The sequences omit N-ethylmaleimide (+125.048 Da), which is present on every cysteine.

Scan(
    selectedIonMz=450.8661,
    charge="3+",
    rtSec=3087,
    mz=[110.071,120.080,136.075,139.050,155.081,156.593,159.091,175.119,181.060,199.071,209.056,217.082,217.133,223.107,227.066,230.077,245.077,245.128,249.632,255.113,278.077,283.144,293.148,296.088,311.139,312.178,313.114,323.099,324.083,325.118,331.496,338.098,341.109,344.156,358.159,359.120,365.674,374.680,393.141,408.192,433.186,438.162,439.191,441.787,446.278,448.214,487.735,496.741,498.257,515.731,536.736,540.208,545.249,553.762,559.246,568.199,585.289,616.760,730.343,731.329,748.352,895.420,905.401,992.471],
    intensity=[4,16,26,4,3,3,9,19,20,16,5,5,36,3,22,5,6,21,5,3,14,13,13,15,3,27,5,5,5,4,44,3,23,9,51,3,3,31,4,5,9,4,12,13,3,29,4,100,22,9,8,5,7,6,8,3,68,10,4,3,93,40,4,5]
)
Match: EDNPFYSWHR
Probability correct: 99%
Modified residues: none
Precursor error: -1.8 ppm
Bond coverage: 8 of 9
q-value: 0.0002
Observed mass: 1349.576 Da
Residues the ladder does not order: E1-D2
Peak identities: 110.071 imm H, 120.080 imm F, 136.075 imm Y, 156.593 y2^2, 159.091 imm W, 175.119 y1, 217.082 a2, 217.133 internal PF-CO, 227.066 b2-H2O, 230.077 internal DN, 245.077 b2, 245.128 internal PF, 249.632 y3^2, 283.144 internal FY-CO, 293.148 y4^2, 311.139 internal FY, 312.178 y2, 331.496 y7^3, 341.109 b3-H2O, 359.120 b3, 365.674 y5-H2O^2, 374.680 y5^2, 408.192 internal PFY, 438.162 b4-H2O, 448.214 y6^2, 487.735 y7-H2O^2, 496.741 y7^2, 498.257 y3, 545.249 y8-NH3^2, 553.762 y8^2, 585.289 y4, 730.343 y5-H2O, 731.329 y5-NH3, 748.352 y5, 895.420 y6, 992.471 y7

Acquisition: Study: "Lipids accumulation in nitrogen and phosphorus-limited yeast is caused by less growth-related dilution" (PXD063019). Organisms in this study: Yarrowia lipolytica and Rhodotorula toruloides. Sample details: strain: IFO0880; material: cells; method: label-free data-dependent acquisition, Orbitrap Fusion Lumos. Proteins were subjected to digestion with trypsin. The spectra were recorded with HCD fragmentation.